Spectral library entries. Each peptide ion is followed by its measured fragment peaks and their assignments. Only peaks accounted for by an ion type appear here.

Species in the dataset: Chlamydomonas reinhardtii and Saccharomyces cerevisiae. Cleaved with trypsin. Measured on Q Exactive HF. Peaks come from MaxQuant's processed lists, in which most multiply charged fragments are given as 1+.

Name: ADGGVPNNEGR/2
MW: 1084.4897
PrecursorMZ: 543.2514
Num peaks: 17
159.076 3 a2
175.119 4 y1
187.072 5 b2
214.119 3 internal GGV
230.077 6 internal DGG
232.141 4 y2
244.092 3 b3
283.104 10 b4-H2O
301.114 14 b4
329.145 4 internal DGGV
372.188 11 a5
400.183 3 b5
475.229 3 y4
589.268 4 y5
669.295 4 y6-NH3
686.321 100 y6
899.429 3 y9
Confidence: almost certain

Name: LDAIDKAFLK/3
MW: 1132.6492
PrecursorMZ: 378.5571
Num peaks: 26
84.081 17 K-NH3 immonium
86.097 100 L/I immonium
120.081 7 F immonium
129.102 25 y1-H2O
130.086 14 y1-NH3
147.113 21 y1
157.134 22 internal AI-CO
159.077 19 internal DA-CO
185.129 4 internal AI
187.072 11 internal DA
201.124 11 a2
219.114 3 internal AF
229.118 10 b2
244.129 6 internal DK
260.197 8 y2
300.155 5 b3
407.265 8 y3
428.248 3 internal AIDK
462.236 4 internal DKAF
478.302 10 y4
606.398 9 y5
703.410 3 y6-H2O
721.425 32 y6
834.510 16 y7
905.548 5 y8
1020.575 5 y9
Confidence: almost certain